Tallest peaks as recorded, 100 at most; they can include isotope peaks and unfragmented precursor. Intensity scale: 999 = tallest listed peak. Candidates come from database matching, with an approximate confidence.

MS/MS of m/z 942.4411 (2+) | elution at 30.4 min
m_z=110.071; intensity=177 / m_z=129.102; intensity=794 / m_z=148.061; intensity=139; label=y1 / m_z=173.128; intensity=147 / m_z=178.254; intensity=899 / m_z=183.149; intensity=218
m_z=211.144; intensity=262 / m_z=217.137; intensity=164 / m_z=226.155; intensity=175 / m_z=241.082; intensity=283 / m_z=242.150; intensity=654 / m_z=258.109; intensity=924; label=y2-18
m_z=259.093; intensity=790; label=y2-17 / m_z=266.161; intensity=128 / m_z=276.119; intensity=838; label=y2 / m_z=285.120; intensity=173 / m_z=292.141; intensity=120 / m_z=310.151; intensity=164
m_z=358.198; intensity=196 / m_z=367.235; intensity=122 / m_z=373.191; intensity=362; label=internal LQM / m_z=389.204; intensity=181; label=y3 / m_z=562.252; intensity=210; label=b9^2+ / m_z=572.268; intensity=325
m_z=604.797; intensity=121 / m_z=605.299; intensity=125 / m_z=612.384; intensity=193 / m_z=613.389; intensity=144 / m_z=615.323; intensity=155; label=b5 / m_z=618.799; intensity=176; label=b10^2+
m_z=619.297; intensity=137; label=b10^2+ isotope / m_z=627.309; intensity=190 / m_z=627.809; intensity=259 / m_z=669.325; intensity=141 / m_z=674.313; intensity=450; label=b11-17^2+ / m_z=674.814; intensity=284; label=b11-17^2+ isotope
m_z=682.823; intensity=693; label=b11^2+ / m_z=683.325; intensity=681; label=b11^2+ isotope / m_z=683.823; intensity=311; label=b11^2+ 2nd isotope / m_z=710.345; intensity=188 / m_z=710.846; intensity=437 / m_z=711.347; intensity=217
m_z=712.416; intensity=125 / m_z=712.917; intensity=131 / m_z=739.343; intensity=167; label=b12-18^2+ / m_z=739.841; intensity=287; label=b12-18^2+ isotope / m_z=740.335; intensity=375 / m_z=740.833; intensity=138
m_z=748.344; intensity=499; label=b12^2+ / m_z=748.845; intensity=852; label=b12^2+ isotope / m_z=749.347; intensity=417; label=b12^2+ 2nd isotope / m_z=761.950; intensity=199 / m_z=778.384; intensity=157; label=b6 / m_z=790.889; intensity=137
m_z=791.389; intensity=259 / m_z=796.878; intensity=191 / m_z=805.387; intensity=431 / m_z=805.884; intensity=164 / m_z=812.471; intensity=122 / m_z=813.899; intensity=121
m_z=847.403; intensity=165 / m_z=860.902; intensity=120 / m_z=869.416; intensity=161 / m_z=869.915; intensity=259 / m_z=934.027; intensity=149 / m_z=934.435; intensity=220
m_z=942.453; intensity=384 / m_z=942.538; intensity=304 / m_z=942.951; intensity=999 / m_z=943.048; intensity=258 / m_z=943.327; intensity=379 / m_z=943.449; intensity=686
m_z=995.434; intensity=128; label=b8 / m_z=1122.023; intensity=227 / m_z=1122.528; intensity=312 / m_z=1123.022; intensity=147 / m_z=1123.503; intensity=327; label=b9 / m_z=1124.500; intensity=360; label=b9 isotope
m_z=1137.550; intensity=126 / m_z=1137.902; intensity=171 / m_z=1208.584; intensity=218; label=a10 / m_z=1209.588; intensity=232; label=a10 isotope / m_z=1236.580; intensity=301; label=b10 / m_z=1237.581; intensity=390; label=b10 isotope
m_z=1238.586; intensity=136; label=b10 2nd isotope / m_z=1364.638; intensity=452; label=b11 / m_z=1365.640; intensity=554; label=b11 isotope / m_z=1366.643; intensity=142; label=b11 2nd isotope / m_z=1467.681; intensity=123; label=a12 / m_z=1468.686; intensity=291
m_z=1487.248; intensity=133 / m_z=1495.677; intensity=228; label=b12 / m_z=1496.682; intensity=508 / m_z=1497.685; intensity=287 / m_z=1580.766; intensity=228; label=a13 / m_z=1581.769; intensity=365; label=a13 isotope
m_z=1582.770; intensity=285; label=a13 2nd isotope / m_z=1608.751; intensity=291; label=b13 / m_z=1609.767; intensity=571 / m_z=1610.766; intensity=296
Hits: {"DTKNRYC(cam)GQLQMIQE": 0.99}
PTMs: carbamidomethylation on C7; Formula: C77H126N24O27S2; Monoisotopic mass: 1882.8666 Da; Intensity explained: 45%; Bond coverage: 9 of 14; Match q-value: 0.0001; From protein: Keratin, type I cytoskeletal 9 (KRT9, P35527); Species: Homo sapiens; Measured neutral mass: 1882.868 Da

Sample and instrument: This sample is of Homo sapiens origin. Recorded for this sample: material: cell lysate affinity pull-down; extract: anti-HA pull-down. The proteins were cleaved with Glu-C. Setup: Orbitrap Fusion Lumos, HCD.